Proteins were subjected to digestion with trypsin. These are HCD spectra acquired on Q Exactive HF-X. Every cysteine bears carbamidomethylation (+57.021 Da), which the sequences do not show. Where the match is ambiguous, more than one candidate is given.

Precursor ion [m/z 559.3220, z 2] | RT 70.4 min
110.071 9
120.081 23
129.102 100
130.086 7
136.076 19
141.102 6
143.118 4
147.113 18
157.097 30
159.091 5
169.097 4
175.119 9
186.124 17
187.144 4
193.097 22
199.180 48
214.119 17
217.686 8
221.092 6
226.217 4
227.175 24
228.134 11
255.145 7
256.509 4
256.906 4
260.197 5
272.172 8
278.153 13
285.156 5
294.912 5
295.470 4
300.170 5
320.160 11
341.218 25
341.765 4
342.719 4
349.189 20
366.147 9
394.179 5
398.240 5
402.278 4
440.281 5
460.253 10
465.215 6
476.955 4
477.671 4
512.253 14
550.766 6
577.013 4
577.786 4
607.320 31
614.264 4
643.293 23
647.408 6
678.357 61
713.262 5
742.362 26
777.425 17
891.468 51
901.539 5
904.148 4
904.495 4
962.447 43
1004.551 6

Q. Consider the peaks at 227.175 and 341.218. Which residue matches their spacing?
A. Gap: 114.043 | Match: asparagine (N) | Residue mass: 114.043

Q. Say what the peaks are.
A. y1 = 175.119 | y2 = 272.172 | y4 = 460.253 | y5 = 607.320 | y6 = 678.357 | y7 = 777.425 | y8 = 891.468 | y9 = 1004.551 | b2 = 227.175 | b3 = 341.218 | y2-NH3 = 255.145 | a2 = 199.180 | int(NVA) = 285.156 | int(LNVA) = 398.240 | Imm-F = 120.081

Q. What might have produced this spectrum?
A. ILNVAFSTPR
Chance of being right: 99%

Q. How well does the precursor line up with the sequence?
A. Against the calculated m/z of 559.3218, the error is +0.3 ppm.

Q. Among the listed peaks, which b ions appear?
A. b2 and b3.

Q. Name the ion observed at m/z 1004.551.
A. Identity of m/z 1004.551: y9 - the last 9 residues (LNVAFSTPR), charge 1+.

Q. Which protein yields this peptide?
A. Eukaryotic translation initiation factor 3 subunit G (TIF35, A0A0F7SGP7), residues 284 to 293.